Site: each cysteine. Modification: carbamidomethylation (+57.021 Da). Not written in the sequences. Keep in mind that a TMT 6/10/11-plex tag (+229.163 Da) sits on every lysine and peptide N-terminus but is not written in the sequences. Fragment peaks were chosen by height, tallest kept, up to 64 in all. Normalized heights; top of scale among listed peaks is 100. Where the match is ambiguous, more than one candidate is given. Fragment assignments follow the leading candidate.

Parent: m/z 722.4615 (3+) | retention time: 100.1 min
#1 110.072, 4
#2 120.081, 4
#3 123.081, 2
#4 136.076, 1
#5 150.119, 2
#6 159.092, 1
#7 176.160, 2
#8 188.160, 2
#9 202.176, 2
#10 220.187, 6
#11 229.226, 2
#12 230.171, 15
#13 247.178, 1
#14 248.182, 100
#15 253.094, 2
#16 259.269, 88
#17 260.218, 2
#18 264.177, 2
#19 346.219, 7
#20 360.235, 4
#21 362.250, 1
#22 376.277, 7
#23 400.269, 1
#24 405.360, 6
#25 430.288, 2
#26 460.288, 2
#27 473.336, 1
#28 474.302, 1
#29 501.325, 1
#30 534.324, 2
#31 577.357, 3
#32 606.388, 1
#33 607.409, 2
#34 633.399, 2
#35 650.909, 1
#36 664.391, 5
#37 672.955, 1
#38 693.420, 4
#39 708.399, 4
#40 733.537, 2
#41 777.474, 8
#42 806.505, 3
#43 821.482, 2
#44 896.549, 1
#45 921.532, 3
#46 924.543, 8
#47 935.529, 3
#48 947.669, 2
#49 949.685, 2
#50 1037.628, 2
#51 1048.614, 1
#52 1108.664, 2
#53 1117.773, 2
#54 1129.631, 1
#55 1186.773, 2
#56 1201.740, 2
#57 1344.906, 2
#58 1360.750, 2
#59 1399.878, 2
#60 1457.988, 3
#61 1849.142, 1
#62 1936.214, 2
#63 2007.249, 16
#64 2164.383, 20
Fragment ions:
m/z 230.17: tag ion
m/z 376.28: y1
m/z 708.40: b4
m/z 120.08: immonium F
m/z 577.36: b3
m/z 935.53: b7
m/z 1457.99: y10
m/z 1344.91: y9
m/z 1117.77: y6
m/z 947.67: y4
m/z 430.29: b2
m/z 733.54: y2
m/z 821.48: b5
m/z 672.96: y9(2+)
m/z 1048.61: b8
Top candidate: SLFMIGGLGLTLKK, probability 0.90
Modified residues: only the fixed ones
Elemental formula: C93[13C]12H180N19[15N]3O23S
Calculated monoisotopic mass: 2164.3626 Da
Matched intensity: 14%
Measured neutral mass: 2164.363 Da

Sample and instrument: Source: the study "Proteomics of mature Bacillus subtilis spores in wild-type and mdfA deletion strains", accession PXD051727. The material is from Bacillus subtilis PY79. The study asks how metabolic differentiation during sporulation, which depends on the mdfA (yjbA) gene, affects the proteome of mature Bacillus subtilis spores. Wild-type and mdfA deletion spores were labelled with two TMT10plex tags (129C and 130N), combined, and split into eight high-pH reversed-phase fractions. Protein digestion was performed with trypsin. Source instrument: Orbitrap Fusion.